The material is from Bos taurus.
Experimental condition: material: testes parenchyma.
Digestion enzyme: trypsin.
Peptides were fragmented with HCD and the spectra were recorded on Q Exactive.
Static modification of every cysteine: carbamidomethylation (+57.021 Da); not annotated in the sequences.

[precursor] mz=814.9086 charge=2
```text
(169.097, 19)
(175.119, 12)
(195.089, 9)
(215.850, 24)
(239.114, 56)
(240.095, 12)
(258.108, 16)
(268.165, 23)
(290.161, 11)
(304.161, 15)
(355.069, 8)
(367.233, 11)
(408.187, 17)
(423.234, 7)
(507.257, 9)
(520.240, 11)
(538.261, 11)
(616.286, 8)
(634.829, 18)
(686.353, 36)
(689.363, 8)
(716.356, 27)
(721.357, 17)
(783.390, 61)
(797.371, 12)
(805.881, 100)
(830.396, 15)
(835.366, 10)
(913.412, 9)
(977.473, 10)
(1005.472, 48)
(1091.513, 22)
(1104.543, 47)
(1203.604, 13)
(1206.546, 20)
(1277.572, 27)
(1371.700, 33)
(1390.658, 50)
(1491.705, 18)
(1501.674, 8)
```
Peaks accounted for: y7+ at 835.366, y9+ at 1005.472, y10+ at 1104.543, y11+ at 1203.604, y13+ at 1371.700, y13++ at 686.353, b2+ at 258.108, y5-NH3+ at 616.286, b2-H2O+ at 240.095, b4-H2O+ at 408.187, b5-H2O+ at 507.257, int(PAV) at 268.165, int(PAVV) at 367.233
Peptide call: EQPAVVGLDSEEVEK
Estimated confidence: 0.90
Alternative assignments: none
Elemental formula: C69H113N17O28
Monoisotopic mass: 1627.7941 Da
Error: +5.2 ppm
Protein's organism: Bos taurus
Neutral mass: 1627.803 Da